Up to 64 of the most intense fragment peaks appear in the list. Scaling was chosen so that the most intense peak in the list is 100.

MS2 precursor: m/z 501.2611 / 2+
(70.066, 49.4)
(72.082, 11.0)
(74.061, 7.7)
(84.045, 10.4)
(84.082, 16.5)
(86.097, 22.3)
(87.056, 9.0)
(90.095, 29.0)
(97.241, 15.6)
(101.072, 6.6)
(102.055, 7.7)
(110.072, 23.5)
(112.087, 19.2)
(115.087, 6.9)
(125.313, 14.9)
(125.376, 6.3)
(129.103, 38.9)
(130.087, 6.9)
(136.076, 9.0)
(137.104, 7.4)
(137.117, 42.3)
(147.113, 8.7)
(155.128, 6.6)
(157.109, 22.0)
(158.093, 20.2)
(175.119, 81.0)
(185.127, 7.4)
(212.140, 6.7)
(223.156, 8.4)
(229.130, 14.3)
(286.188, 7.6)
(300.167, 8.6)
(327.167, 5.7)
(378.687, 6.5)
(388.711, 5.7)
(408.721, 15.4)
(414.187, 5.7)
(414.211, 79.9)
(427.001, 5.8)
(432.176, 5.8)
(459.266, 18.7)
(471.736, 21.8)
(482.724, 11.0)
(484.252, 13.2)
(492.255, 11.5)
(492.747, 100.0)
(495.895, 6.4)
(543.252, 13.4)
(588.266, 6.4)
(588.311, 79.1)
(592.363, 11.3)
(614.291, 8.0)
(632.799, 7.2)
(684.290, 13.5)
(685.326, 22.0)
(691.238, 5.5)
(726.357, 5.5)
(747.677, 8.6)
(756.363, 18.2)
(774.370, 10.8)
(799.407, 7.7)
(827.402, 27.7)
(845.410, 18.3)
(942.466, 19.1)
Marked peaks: y1 +R (175.12), y5 (459.27), y6 +E (588.31), y8 +AD (774.37), y9 +A (845.41), b4 (414.21), b5 +E (543.25), b6 +A (614.29), b7 +A (685.33), b8 +A (756.36), b8++ (378.69), b9 +A (827.40), y1-H2O (157.11), y1-NH3 (158.09), y2-NH3 (229.13), y3-NH3 (300.17), a9 (799.41), precursor-H2O++ (492.26), precursor-NH3++ (492.75), immonium E-H2O (84.05), immonium E (102.06), immonium R-NH3 (112.09)
Sequence: RAADEAAAAR
Estimated probability: 99%
Competing matches: n/a
Formula: C39H68N16O15; Mass error: +2.6 ppm; Matched intensity: 53%; Source protein: NudC domain-containing protein 1 (HSP20, Q9VYT5); Residues whose order the peaks leave open: A3-D4

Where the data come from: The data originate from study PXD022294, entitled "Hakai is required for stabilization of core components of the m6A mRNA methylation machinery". The biological material was derived from Drosophila melanogaster. Recorded for this sample: strain: S2R+; material: cells; silac mix: Hakai knockdown (heavy) vs lacZ control knockdown (light), forward. The digesting enzyme was trypsin. Acquisition details: instrument Q Exactive Plus, fragmentation HCD.